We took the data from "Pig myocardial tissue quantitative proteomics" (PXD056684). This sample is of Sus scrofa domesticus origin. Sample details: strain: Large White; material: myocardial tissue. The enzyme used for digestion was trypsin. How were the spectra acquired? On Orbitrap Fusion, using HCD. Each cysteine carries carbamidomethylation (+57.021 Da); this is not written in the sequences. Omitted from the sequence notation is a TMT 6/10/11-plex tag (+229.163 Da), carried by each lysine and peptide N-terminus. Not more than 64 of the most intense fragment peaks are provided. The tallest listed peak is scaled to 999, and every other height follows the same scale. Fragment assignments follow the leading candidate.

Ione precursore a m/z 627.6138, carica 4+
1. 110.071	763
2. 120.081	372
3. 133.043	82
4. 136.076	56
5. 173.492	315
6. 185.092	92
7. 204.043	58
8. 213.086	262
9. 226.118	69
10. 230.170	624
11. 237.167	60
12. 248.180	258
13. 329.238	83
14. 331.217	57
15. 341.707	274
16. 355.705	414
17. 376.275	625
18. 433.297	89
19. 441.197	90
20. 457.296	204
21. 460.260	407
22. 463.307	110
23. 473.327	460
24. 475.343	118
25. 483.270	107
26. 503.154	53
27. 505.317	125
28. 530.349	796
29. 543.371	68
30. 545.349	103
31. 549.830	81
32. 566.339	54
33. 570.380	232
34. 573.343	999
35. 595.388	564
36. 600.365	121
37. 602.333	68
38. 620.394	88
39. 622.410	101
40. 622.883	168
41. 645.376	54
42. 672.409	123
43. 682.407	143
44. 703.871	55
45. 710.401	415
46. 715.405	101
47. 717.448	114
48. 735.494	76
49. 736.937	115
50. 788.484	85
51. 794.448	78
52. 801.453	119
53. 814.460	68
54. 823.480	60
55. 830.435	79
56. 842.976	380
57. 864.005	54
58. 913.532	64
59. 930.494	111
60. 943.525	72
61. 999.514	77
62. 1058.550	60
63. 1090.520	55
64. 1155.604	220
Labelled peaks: 573.343: b3 | 530.349: y3 | 110.071: imm. H | 376.275: y1 | 230.170: whole tag | 710.401: b4 | 355.705: b4^2 | 460.260: b2 | 842.976: y11^2 | 213.086: internal PD | 622.883: y7^2 | 682.407: a4 | 736.937: y9^2 | 545.349: a3 | 185.092: internal PD-28 | 441.197: internal PDLD | 433.297: y2 | 794.448: y10^2 | 602.333: internal KED | 823.480: b5 | 331.217: b1 | 566.339: y6^2 | 645.376: y4
Peptide matches: {"TELHIPDLDLKEDPGK": "near certain"}
Theoretical neutral mass: 2506.4251 Da; Protein: Basigin (BSG, A0A0B8RT65); Residues: 167-182; Precursor neutral mass: 2506.426 Da; Order not fixed by the main ion series: L8-D9, K11-E12